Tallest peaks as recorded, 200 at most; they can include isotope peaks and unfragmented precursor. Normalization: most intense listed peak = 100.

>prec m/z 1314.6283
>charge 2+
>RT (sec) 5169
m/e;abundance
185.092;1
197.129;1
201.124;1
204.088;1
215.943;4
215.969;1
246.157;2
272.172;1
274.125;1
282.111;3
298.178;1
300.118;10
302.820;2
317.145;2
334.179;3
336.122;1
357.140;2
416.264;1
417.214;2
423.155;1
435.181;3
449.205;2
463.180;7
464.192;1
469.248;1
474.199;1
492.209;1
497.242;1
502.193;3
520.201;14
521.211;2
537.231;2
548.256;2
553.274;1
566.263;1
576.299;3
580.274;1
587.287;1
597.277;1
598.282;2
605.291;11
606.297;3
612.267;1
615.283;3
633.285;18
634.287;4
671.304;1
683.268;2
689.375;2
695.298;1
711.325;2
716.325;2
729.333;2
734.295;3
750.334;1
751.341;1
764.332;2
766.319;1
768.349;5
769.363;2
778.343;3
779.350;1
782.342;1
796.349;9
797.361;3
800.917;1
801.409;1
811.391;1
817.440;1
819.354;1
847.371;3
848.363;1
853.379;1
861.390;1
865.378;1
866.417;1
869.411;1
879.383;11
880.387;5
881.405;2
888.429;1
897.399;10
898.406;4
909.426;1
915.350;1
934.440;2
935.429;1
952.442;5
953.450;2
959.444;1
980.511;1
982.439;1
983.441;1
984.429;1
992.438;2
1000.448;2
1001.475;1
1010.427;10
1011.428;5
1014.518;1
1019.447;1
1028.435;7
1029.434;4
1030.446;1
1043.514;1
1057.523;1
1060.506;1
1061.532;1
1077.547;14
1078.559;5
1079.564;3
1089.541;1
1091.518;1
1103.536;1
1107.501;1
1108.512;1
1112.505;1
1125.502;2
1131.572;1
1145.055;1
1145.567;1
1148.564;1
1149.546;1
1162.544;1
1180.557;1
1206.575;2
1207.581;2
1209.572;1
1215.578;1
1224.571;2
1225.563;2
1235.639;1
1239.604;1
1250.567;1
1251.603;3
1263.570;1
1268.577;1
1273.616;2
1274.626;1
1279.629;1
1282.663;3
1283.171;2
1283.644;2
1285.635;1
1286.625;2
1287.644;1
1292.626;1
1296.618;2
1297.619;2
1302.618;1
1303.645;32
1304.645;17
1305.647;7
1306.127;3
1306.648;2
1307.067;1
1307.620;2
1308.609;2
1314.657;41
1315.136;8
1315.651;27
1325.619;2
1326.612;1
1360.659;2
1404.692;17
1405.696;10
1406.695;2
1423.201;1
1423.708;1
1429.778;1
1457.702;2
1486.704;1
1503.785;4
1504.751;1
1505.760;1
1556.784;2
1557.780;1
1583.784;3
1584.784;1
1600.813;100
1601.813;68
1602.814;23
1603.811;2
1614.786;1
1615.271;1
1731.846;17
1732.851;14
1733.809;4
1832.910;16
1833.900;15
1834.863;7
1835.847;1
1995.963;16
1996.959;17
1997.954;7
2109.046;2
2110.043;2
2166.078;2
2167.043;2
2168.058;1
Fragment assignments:
185.092	b2
197.129	int(PV)
201.124	int(VT)
246.157	y2
282.111	b3-H2O
298.178	int(PVT)
300.118	b3
416.264	y4
449.205	int(DYGI)
463.180	b4
492.209	a5
497.242	int(YGIY)
502.193	b5-H2O
520.201	b5
576.299	y5
605.291	a6
606.297	a6 isotope
615.283	b6-H2O
633.285	b6
634.287	b6 isotope
689.375	y6
778.343	b7-H2O
779.350	b7-H2O isotope
796.349	b7
800.917	y14²⁺
817.440	y7
866.417	y15²⁺
879.383	b8-H2O
880.387	b8-H2O isotope
897.399	b8
898.406	b8 isotope
980.511	y8
1000.448	a9
1010.427	b9-H2O
1011.428	b9-H2O isotope
1028.435	b9
1029.434	b9 isotope
1060.506	y9-NH3
1077.547	y9
1078.559	y9 isotope
1079.564	y9 2nd isotope
1107.501	b10-H2O
1108.512	b10-H2O isotope
1125.502	b10
1206.575	y10
1207.581	y10 isotope
1224.571	b11
1285.635	y11-H2O
1286.625	y11-NH3
1297.619	a12
1303.645	y11
1304.645	y11 isotope
1305.647	y11 2nd isotope
1306.127	p-NH3²⁺
1306.648	y11 3rd isotope
1307.620	b12-H2O
1325.619	b12
1326.612	b12 isotope
1404.692	y12
1405.696	y12 isotope
1406.695	y12 2nd isotope
1503.785	y13
1583.784	y14-NH3
1584.784	y14-NH3 isotope
1600.813	y14
1601.813	y14 isotope
1602.814	y14 2nd isotope
1603.811	y14 3rd isotope
1731.846	y15
1732.851	y15 isotope
1832.910	y16
1833.900	y16 isotope
1995.963	y17
1996.959	y17 isotope
1997.954	y17 2nd isotope
2109.046	y18
2110.043	y18 isotope
2166.078	y19
Peptide candidates:
1. PSDYGIYTMPVTPEPYQLC[Carbamidomethyl]AVAR	secure
PTMs: carbamidomethylation on C19 | Monoisotopic mass: 2627.2400 Da | Mass error: +0.8 ppm | Cleavages seen: 19 of 22 | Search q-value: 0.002 | Taxon: Mus musculus | Order taken from the database: P1-S2, A20-V21, A22-R23

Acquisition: Organism of origin: Mus musculus. The sample: strain: C57BL/6; material: jejunum enterocytes. Proteolysis: trypsin. Fragmentation = HCD.